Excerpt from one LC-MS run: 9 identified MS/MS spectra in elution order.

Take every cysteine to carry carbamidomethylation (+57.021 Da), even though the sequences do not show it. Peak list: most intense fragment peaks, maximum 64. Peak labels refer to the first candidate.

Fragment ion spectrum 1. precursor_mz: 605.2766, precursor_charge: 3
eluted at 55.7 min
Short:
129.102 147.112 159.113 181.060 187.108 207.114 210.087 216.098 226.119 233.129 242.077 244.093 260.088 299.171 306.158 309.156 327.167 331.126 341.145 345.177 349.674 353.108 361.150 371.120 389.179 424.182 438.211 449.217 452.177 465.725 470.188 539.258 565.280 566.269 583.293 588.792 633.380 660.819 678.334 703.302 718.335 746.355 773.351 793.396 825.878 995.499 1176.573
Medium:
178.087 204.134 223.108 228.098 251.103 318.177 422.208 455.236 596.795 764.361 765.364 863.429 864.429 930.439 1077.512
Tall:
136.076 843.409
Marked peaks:
- y1-18, 129.102
- imm Y, 136.076
- y1, 147.112
- y2-17, 187.108
- y2, 204.134
- int(SQ), 216.098
- a2, 223.108
- int(DGS-18), 242.077
- int(QD), 244.093
- b2, 251.103
- int(DGS), 260.088
- y3, 318.177
- int(SQD), 331.126
- b3-18, 361.150
- int(PYQ), 389.179
- y7^2, 422.208
- y4-17, 438.211
- y4, 455.236
- y8^2, 465.725
- y9^2, 539.258
- y5-17, 566.269
- y5, 583.293
- y10^2, 588.792
- y12^2, 660.819
- y13^2, 718.335
- y6, 746.355
- y14-18^2, 773.351
- y15^2, 825.878
- y7, 843.409
- y8, 930.439
- y9, 1077.512
- y10, 1176.573
Interpretation: YSQDGSVFSPYQHNGK
Confidence in the match: confident, 99%
Calculated monoisotopic mass: 1812.8067 Da
Cleavages seen: 14 of 15

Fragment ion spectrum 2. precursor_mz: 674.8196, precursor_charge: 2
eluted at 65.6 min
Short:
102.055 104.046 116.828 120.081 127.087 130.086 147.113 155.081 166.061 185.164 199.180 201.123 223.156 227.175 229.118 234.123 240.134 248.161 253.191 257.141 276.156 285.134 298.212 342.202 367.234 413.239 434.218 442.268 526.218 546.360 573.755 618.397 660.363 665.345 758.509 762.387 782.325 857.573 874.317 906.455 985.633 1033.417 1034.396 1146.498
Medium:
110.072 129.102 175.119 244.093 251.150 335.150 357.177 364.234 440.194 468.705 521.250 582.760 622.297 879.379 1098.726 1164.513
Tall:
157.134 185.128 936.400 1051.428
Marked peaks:
- int(GP-28), 127.087
- int(GP), 155.081
- a2, 157.134
- y1, 175.119
- b2, 185.128
- int(LI-28), 199.180
- int(ID-28), 201.123
- int(LI), 227.175
- int(ID), 229.118
- b3, 298.212
- y2, 335.150
- int(LID), 342.202
- b4, 413.239
- y3, 434.218
- y7^2, 440.194
- y8^2, 468.705
- y4, 521.250
- y9^2, 526.218
- y10-18^2, 573.755
- y10^2, 582.760
- y5, 622.297
- y6, 782.325
- y7, 879.379
- y8, 936.400
- y9-18, 1033.417
- y9-17, 1034.396
- y9, 1051.428
- y10-18, 1146.498
- y10, 1164.513
Interpretation: ALIDGPCTSVCR
Confidence in the match: confident, 99%
Calculated monoisotopic mass: 1347.6275 Da
Cleavages seen: 10 of 11

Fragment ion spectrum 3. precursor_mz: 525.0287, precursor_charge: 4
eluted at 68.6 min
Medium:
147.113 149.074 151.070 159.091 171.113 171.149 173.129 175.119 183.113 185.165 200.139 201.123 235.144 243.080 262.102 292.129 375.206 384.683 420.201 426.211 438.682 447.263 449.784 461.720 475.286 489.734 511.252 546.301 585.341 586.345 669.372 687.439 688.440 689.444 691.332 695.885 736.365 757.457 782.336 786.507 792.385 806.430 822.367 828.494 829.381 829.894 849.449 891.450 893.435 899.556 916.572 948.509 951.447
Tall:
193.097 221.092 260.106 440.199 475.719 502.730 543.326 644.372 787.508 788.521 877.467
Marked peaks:
- y1, 147.113
- a2, 171.149
- y2-18, 200.139
- y2-17, 201.123
- y4, 447.263
- b13^2, 695.885
- y13^2, 736.365
- y7, 822.367
- y16^2, 893.435
Interpretation: VVLKGENTAHLLDMETQAK
Confidence in the match: fairly confident, 90%
Calculated monoisotopic mass: 2096.0936 Da
Cleavages seen: 6 of 18
Further peaks fit a co-eluting peptide: GYALTPGLTR (2+), giving y1 175.119, b2 221.092, b3 292.129, y5 543.326, y6 644.372, y7 757.457, y8 828.494

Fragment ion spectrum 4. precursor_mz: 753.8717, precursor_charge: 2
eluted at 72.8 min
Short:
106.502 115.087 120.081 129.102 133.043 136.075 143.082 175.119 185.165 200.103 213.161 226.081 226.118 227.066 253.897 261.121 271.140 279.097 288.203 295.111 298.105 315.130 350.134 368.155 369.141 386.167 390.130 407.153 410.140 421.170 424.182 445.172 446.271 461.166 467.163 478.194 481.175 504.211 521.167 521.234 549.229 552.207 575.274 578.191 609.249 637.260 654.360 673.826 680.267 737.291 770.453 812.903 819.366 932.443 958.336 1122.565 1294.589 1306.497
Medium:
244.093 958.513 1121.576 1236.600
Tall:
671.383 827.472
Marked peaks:
- a2, 115.087
- imm Y, 136.075
- b2, 143.082
- y1, 175.119
- int(AQ), 200.103
- int(PQ), 226.118
- int(QD), 244.093
- b3, 271.140
- int(DY), 279.097
- y2, 288.203
- int(YM), 295.111
- int(AQD), 315.130
- b4-18, 368.155
- b4-17, 369.141
- b4, 386.167
- int(QDY), 407.153
- int(DYM), 410.140
- y4, 446.271
- int(AQDY), 478.194
- a5, 521.234
- b5, 549.229
- y6-17, 654.360
- y6, 671.383
- y12-18^2, 673.826
- b6, 680.267
- b7, 737.291
- y7, 770.453
- y8, 827.472
- y9, 958.513
- y10, 1121.576
- y11, 1236.600
Interpretation: AAQDYMGVPQGTIR
Confidence in the match: confident, 99%
Calculated monoisotopic mass: 1505.7297 Da
Cleavages seen: 10 of 13

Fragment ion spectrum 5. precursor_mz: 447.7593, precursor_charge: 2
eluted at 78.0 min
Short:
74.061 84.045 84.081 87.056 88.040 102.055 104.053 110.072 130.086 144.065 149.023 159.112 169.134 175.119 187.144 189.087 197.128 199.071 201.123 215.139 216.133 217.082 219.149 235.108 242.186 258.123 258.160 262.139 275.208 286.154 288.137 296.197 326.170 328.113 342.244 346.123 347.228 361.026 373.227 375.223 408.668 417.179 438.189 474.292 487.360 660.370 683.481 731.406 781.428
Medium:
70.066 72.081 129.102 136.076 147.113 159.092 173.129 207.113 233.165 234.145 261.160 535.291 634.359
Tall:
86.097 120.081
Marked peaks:
- imm V, 72.081
- imm K-17, 84.081
- imm L/I, 86.097
- imm M, 104.053
- imm F, 120.081
- y1-18, 129.102
- y1-17, 130.086
- y1, 147.113
- int(IS-28), 173.129
- int(IS), 201.123
- y2-18, 216.133
- a2, 233.165
- y2, 234.145
- b2, 261.160
- int(VGM), 288.137
- y3, 347.228
- y5, 535.291
- y6, 634.359
- y7, 781.428
Interpretation: LFVGMISK
Confidence in the match: confident, 99%
Calculated monoisotopic mass: 893.5045 Da
Cleavages seen: 6 of 7

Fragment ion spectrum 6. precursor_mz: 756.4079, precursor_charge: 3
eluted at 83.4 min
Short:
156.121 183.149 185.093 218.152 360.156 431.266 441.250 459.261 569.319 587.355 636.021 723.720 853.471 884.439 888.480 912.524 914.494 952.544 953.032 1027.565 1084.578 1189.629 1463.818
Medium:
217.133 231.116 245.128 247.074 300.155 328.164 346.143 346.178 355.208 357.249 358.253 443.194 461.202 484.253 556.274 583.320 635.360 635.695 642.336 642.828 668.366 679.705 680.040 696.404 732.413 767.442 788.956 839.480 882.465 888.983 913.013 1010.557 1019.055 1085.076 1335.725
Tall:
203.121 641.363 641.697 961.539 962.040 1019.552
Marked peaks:
- a2, 203.121
- int(PF-28), 217.133
- y2, 218.152
- b2, 231.116
- int(PF), 245.128
- int(MD), 247.074
- int(DAI), 300.155
- int(PFT-18), 328.164
- b3, 346.143
- int(PFT), 346.178
- y3, 355.208
- int(DPF), 360.156
- b4, 443.194
- int(PFTI), 459.261
- int(DPFT), 461.202
- y4, 484.253
- y5, 583.320
- int(PFTIK), 587.355
- y17^3, 641.363
- y17^3 13C, 641.697
- y12^2, 668.366
- y18^3, 679.705
- y18^3 13C, 680.040
- y6, 696.404
- y13^2, 732.413
- y7, 767.442
- y14^2, 788.956
- y15^2, 839.480
- y8, 882.465
- y16^2, 913.013
- y17-17^2, 953.032
- y17^2, 961.539
- y17^2 13C, 962.040
- y9, 1010.557
- y18^2, 1019.055
- y18^2 13C, 1019.552
- y19^2, 1084.578
- y19^2 13C, 1085.076
- y12, 1335.725
- y13, 1463.818
Interpretation: VMDPFTIKPLDKDAIVEHAK
Confidence in the match: confident, 99%
Calculated monoisotopic mass: 2266.2031 Da
Cleavages seen: 16 of 19

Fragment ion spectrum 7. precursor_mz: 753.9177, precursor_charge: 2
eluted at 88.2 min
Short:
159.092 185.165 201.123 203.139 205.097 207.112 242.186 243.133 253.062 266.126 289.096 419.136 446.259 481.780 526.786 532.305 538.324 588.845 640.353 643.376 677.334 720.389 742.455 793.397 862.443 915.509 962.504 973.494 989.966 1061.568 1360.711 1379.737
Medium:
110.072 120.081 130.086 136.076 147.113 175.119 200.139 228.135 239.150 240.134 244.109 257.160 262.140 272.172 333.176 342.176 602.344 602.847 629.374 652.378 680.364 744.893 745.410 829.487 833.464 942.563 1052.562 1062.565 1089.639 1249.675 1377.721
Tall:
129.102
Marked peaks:
- imm H, 110.072
- y1-18, 129.102
- y1-17, 130.086
- y1, 147.113
- a2, 200.139
- b2, 228.135
- y2, 262.140
- y3, 333.176
- b3, 342.176
- y4, 446.259
- y9^2, 526.786
- y11^2, 640.353
- b6, 720.389
- precursor-17^2, 745.410
- b7, 833.464
- y8, 915.509
- b8, 962.504
- y9, 1052.562
- b9, 1061.568
- b12, 1360.711
Interpretation: NINIHQLEVLADK
Confidence in the match: confident, 99%
Calculated monoisotopic mass: 1505.8202 Da
Cleavages seen: 11 of 12

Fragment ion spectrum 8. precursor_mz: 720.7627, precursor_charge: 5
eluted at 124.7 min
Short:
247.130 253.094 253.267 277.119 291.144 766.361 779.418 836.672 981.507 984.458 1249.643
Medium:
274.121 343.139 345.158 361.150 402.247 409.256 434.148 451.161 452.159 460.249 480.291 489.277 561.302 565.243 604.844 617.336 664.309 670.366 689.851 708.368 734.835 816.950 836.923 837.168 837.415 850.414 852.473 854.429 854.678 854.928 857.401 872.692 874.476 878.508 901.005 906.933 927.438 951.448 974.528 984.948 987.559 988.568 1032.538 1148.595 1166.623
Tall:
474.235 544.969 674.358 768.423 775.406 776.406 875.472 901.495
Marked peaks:
- y6^2, 409.256
- y13^3, 544.969
- y9^2, 604.844
- y10^2, 670.366
- y12^2, 768.423
- y13^2, 816.950
- y14^2, 852.473
- y15^2, 901.005
- y16^2, 974.528
- b17^2, 984.458
- y19-17^2, 1148.595
Interpretation: NAASFNDEKYFIHDFPAPPVMYLDYLRPIR
Confidence in the match: fairly confident, 90%
Calculated monoisotopic mass: 3598.7707 Da
Cleavages seen: 8 of 29

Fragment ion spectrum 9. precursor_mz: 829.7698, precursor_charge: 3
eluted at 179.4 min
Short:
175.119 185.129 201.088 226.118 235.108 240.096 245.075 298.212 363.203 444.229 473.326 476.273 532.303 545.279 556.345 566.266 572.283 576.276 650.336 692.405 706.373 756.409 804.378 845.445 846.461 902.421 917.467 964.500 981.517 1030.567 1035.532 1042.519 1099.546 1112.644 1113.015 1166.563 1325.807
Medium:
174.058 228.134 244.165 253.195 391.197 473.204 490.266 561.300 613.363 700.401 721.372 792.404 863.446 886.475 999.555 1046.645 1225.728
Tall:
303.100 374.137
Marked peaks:
- b1, 174.058
- int(EA), 201.088
- y2, 244.165
- b2, 303.100
- b3, 374.137
- b4, 473.204
- y5, 556.345
- y6, 613.363
- y7, 700.401
- y8, 886.475
- y9, 999.555
- y10, 1112.644
- y11, 1225.728
Interpretation: (ac)-MEAVVDTNNFVLLLWSGAQLPK
Confidence in the match: confident, 99%
Calculated monoisotopic mass: 2486.2879 Da
Cleavages seen: 12 of 21

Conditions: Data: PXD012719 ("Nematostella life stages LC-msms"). The sample comes from Nematostella vectensis. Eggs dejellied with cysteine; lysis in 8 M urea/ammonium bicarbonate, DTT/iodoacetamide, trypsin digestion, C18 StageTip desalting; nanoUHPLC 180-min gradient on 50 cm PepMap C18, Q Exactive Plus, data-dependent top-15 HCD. Proteolysis: trypsin. Fragmentation | HCD.